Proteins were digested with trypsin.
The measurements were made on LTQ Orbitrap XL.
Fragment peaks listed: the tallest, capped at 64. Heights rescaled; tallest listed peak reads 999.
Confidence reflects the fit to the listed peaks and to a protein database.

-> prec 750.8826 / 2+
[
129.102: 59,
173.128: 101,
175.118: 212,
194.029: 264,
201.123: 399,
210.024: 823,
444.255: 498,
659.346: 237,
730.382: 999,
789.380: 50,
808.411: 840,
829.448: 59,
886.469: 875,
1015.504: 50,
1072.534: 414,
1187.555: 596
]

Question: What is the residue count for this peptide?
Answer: Peptide length = 15 residues.

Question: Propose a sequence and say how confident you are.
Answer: LSIDGEGVANTPATR, 0.99

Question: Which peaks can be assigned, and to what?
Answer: 175.118 (y1), 444.255 (y4), 659.346 (y6), 730.382 (y7), 829.448 (y8), 886.469 (y9), 1015.504 (y10), 1072.534 (y11), 1187.555 (y12), 201.123 (b2), 173.128 (a2)

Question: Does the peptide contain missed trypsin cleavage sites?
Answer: Missed cleavages: none.

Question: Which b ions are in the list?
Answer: b2.